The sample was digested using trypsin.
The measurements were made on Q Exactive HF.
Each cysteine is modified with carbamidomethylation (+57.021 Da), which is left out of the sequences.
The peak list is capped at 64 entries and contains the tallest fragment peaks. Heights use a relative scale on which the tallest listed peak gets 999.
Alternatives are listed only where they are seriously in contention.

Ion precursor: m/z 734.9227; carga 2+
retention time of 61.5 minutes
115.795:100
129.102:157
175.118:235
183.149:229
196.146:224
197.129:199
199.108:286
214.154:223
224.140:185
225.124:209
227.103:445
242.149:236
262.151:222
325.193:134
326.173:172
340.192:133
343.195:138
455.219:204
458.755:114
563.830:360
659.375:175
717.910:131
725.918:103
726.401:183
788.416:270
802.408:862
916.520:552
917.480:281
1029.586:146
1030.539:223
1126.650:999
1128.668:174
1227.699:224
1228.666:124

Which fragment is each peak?
y1 = 175.118; y5 = 659.375; y6 = 788.416; y7 = 916.520; y7++ = 458.755; y8 = 1029.586; y9 = 1126.650; y9++ = 563.830; y10 = 1227.699; b2 = 242.149; b3 = 343.195; b2-H2O = 224.140; b2-NH3 = 225.124; b3-H2O = 325.193; b3-NH3 = 326.173; a2 = 214.154; p-H2O++ = 725.918; p-NH3++ = 726.401; int. TP = 199.108

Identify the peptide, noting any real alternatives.
1) QLTPIKEEEILR: 0.99

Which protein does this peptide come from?
Aspartokinase (SPD_0377, A0A0H2ZN74, Streptococcus pneumoniae), residues 356 to 367.

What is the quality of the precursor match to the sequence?
Taking 734.9221 as the calculated m/z, the error equals +0.8 ppm.

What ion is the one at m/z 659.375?
The identity of the m/z 659.375 peak is y5: the last 5 residues (EEILR), charge 1+.

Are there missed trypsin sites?
1, after K6.